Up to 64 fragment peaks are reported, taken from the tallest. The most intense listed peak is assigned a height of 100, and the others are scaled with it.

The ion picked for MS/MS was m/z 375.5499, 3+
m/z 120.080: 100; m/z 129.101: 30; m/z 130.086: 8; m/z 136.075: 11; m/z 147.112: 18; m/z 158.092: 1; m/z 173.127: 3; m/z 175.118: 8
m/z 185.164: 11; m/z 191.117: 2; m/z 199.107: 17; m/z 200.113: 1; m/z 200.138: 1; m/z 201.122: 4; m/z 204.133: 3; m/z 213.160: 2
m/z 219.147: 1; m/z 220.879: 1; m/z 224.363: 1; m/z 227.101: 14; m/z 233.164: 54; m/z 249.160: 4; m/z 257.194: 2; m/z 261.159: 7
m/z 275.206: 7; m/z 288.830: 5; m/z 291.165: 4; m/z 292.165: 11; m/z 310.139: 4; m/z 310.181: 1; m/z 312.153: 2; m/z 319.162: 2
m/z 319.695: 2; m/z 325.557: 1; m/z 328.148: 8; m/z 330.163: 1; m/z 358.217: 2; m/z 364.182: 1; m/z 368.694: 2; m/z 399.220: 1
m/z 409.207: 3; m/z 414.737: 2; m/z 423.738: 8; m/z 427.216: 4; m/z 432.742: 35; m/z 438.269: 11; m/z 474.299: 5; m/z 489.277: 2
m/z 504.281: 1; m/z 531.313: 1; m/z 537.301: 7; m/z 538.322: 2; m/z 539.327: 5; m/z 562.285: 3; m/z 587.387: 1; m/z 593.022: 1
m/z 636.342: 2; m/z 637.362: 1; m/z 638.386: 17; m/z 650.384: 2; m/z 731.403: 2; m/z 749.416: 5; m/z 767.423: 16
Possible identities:
1. FLPETVYKK (confident)
Modifications: none
Elemental formula: C55H85N11O14
Calculated mass: 1123.6277 Da
Intensity explained: 83%
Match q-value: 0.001
Protein match: Tr-type G domain-containing protein (eftu-2, Q23463)
Organism: Caenorhabditis elegans
Neutral mass: 1123.628 Da
Stretches of unproven order: T5-V6
Assignments:
- F immonium, 120.08
- y1-H2O, 129.10
- y1-NH3, 130.09
- Y immonium, 136.08
- y1, 147.11
- TV-CO internal, 173.13
- PE-CO internal, 199.11
- TV internal, 201.12
- PE internal, 227.10
- a2, 233.16
- y2-H2O, 257.19
- b2, 261.16
- y2, 275.21
- y7^3, 288.83
- YK internal, 292.17
- PET-H2O internal, 310.14
- ETV-H2O internal, 312.15
- y5^2, 319.70
- PET internal, 328.15
- ETV internal, 330.16
- b3, 358.22
- TVY internal, 364.18
- y7-H2O^2, 423.74
- PETV internal, 427.22
- y7^2, 432.74
- y3, 438.27
- y8^2, 489.28
- y5, 638.39
- y6-H2O, 749.42
- y6, 767.42

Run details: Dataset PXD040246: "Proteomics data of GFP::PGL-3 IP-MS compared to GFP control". Species: Caenorhabditis elegans. Digestion protease: trypsin. Which instrument and fragmentation? Orbitrap Exploris 480 and HCD.